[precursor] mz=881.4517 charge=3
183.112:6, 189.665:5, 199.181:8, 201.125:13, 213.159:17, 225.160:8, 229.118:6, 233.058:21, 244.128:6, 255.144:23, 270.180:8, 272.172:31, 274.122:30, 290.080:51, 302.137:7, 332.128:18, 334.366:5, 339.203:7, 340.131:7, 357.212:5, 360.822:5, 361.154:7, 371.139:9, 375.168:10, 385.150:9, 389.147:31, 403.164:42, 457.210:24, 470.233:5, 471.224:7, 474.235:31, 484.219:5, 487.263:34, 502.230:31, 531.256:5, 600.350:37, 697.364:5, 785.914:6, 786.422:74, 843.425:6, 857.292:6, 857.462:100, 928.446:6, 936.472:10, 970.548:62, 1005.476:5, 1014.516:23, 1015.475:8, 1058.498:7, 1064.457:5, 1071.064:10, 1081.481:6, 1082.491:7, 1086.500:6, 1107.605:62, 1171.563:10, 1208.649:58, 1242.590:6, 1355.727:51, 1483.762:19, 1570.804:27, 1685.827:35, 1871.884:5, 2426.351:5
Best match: LGCEVLGVSVDSQFTHLAWINTPR 99%
PTMs: none
Formula: C118H184N32O35S
Error: +0.4 ppm
Explained intensity: 84%
Bonds covered: 17 of 23
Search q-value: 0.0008
Protein match: Peroxiredoxin-2 (PRDX2, A0ABI8ARQ5)
Position in protein: 68-91
Observed mass: 2641.333 Da
Residues the ladder does not order: L1-C3, G7-V8, S9-V10, N21-T22, P23-R24
Labelled peaks: int(EV-CO) = 201.125; int(VL) = 213.159; int(EV) = 229.118; int(CE) = 233.058; int(GVS) = 244.128; y2-NH3 = 255.144; int(VLG) = 270.180; y2 = 272.172; b3 = 274.122; int(GCE) = 290.080; int(SVD) = 302.137; int(CEV) = 332.128; int(LGVS) = 357.212; a4 = 375.168; b4-H2O = 385.150; int(GCEV) = 389.147; b4 = 403.164; y4-NH3 = 470.233; a5 = 474.235; b5-H2O = 484.219; y4 = 487.263; b5 = 502.230; y5 = 600.350; y13 2+ = 785.914; y6 = 786.422; y14 2+ = 843.425; y7 = 857.462; y16 2+ = 936.472; y8 = 970.548; y18 2+ = 1014.516; y19 2+ = 1071.064; y9 = 1107.605; y10 = 1208.649; y11 = 1355.727; y12 = 1483.762; y13 = 1570.804; y14 = 1685.827

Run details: The sample originates from Felis catus. Sample details: material: brain tissue; health: healthy. The protein sample was treated with trypsin for digestion. Note that the data were acquired on Q Exactive HF with HCD fragmentation.